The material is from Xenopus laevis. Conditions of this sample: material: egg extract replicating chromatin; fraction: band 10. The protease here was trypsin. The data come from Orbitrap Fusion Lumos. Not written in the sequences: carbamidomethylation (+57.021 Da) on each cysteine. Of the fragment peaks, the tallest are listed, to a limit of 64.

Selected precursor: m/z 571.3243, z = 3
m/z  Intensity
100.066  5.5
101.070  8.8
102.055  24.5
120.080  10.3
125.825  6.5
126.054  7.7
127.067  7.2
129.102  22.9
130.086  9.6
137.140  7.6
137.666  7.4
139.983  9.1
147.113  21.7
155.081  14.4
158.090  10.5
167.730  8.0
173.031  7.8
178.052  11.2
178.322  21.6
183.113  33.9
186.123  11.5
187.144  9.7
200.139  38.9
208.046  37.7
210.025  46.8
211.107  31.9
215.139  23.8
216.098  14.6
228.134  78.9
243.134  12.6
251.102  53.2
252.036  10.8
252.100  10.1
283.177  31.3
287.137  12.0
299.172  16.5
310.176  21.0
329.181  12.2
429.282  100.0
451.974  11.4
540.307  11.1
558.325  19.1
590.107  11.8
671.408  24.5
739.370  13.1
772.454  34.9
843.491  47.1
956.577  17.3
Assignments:
| m/z | ion |
|---|---|
| 102.06 | immonium E |
| 129.10 | y1-18 |
| 130.09 | y1-17 |
| 147.11 | y1 |
| 155.08 | internal PG |
| 186.12 | internal GK |
| 187.14 | internal TI-28 |
| 200.14 | a2 |
| 211.11 | b2-17 |
| 215.14 | internal TI |
| 216.10 | internal TN |
| 228.13 | b2 |
| 243.13 | internal IE |
| 283.18 | internal PGK |
| 287.14 | internal NAT |
| 299.17 | b3 |
| 329.18 | internal TNI |
| 429.28 | y4 |
| 558.33 | y5 |
| 671.41 | y6 |
| 772.45 | y7 |
| 843.49 | y8 |
| 956.58 | y9 |
Possible sequences: {"LNATNIELATIEPGKK": 0.99}
Elemental formula: C75H130N20O25
Theoretical neutral mass: 1710.9516 Da
Precursor error: -0.3 ppm
Protein match: Proteasome subunit alpha type (psma5.L, A0A8J0U5J3)
Location: 210-225
Organism: Xenopus laevis
Precursor neutral mass: 1710.951 Da